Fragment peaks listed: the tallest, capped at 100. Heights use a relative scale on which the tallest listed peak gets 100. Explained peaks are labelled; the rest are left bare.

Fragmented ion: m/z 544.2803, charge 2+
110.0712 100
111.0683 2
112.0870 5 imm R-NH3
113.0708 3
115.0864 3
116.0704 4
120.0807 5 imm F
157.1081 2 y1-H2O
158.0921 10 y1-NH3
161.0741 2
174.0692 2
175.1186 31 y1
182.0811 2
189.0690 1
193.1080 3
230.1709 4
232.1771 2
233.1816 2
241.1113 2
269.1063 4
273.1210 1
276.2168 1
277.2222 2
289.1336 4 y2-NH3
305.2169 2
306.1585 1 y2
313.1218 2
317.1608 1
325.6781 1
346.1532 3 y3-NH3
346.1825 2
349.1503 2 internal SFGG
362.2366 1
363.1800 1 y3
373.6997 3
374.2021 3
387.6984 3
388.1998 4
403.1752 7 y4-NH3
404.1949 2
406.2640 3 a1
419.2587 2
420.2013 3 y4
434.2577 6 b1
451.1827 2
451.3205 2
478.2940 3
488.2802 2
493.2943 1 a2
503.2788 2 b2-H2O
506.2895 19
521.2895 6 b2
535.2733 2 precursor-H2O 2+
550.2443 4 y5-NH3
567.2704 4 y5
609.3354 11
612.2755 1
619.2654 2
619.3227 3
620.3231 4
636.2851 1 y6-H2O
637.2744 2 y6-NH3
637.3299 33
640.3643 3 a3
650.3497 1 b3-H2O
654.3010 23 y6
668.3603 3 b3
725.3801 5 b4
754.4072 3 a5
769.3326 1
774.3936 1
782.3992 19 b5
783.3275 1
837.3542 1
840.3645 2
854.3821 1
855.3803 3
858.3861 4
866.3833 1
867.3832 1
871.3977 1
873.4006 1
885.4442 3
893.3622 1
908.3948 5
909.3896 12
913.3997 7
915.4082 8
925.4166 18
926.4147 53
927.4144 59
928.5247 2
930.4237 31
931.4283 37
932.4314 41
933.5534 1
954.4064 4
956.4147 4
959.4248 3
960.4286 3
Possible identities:
1. (tmtpro)-ESFGGMR - 99%
Error: +0.7 ppm | Protein match: Cleavage and polyadenylation specificity factor subunit 1 (CPSF1, Q10570) | Location: 1289-1295 | Measured neutral mass: 1086.546 Da | Stretches of unproven order: none

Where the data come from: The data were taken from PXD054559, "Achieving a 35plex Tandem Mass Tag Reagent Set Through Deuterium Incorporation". The sample analysed here came from Homo sapiens. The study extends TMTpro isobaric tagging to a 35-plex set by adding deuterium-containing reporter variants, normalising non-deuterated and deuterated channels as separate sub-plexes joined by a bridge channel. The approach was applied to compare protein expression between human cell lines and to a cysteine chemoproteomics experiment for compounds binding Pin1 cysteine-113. Experimental condition: material: cells. Digestion protease: trypsin. For these spectra the fragmentation method was HCD.